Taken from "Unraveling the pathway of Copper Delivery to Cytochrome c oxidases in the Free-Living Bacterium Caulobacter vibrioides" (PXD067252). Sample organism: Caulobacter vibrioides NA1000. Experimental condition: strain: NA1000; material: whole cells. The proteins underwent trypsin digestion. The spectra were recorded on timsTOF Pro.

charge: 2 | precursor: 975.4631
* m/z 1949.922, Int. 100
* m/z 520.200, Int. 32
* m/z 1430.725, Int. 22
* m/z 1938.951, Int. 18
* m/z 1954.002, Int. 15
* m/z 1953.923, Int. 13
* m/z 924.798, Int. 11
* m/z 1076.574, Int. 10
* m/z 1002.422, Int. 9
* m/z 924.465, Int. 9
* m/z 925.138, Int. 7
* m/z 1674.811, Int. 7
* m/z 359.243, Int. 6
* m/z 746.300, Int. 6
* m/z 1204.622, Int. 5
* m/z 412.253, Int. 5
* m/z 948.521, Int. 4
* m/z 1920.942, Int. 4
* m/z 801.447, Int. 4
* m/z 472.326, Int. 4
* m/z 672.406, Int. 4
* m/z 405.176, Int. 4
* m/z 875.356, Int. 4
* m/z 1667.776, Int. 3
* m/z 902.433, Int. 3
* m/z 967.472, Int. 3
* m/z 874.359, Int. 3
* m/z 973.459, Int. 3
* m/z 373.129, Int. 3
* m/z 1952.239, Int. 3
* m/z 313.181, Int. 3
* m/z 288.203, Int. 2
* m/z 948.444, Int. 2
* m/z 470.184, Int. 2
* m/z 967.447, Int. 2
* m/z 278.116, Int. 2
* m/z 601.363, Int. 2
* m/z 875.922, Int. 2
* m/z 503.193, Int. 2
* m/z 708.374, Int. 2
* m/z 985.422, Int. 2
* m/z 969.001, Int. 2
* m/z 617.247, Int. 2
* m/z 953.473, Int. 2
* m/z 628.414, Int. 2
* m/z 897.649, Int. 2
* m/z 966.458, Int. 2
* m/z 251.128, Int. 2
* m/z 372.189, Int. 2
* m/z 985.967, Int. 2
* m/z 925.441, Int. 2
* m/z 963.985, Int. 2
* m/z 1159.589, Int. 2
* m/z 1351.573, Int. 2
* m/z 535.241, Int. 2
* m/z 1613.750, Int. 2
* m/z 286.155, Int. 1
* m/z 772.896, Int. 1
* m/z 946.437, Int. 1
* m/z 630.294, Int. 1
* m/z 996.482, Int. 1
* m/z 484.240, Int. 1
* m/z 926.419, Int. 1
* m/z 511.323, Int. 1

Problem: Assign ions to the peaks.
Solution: 288.203 is y2, 359.243 is y3, 472.326 is y4, 601.363 is y5, 672.406 is y6, 801.447 is y7, 948.521 is y8, 1076.574 is y9, 1204.622 is y11, 1430.725 is y13, 405.176 is b3, 520.200 is b4, 617.247 is b5, 746.300 is b6, 874.359 is b8, 1002.422 is b9, 966.458 is precursor-H2O++, 1949.922 is precursor

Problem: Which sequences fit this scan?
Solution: FEQDPEGAQFEAEIAIR, probability 0.99

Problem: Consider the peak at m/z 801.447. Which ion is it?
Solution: The peak at m/z 801.447 is assigned to y7, which represents the last 7 residues (EAEIAIR), charge 1+.

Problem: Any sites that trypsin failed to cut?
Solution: It has none.

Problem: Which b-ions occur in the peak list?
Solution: b3, b4, b5, b6, b8 and b9.

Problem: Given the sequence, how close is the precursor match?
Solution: The expected m/z is 975.4656, making the error -2.6 ppm.